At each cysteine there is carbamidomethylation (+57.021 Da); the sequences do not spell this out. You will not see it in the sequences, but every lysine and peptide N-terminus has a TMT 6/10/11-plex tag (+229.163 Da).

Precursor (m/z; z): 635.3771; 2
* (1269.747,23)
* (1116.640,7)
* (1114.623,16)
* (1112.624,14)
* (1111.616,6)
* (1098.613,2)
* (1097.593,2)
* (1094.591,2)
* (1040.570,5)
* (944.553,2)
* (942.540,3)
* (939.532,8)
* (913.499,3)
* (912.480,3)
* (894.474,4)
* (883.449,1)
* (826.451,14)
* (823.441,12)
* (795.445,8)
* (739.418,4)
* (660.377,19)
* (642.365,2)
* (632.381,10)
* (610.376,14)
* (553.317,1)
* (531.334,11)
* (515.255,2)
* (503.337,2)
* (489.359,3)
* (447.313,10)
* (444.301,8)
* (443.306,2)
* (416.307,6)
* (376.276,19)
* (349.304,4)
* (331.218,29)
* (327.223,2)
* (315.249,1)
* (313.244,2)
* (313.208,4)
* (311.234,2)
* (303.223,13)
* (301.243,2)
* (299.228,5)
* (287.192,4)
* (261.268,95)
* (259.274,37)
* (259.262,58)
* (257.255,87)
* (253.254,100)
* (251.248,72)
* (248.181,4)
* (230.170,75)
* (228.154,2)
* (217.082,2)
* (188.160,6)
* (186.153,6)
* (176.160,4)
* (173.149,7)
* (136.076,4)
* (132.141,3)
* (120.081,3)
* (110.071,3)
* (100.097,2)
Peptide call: TISEYAK - firm
Formula: C52[13C]8H98N10[15N]2O17 | Theoretical neutral mass: 1268.7382 Da | Precursor error: +1.1 ppm | Cleavages seen: 6 of 6 | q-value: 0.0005 | Protein: Alpha-1,4 glucan phosphorylase (MGAL_10B047227, A0A8B6CW94) | Position in protein: 818-824 | Organism: Mytilus galloprovincialis | Precursor neutral mass: 1268.740 Da | Order not shown by the fragments: none
Marked peaks: y1 at 376.276; y2 at 447.313; y3 at 610.376; y4 at 739.418; y5 at 826.451; y6 at 939.532; b1 at 331.218; b2 at 444.301; b3 at 531.334; b4 at 660.377; b5 at 823.441; b6 at 894.474; b4-H2O at 642.365; a1 at 303.223; a2 at 416.307; a3 at 503.337; a4 at 632.381; a5 at 795.445; parent at 1269.747; imm(Y) at 136.076; cleaved tag at 230.170

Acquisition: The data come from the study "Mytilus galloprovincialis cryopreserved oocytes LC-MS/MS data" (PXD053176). Organism(s): Mytilus galloprovincialis. The sample: material: oocytes; multiplexed conditions: seawater control, DMSO 1.5 M, ethylene glycol 1.5 M, each cryoprotectant with flash freezing or monitored slow freezing; fraction: 4. Cleaved with trypsin. Measurements were performed with LTQ Orbitrap Elite as the instrument.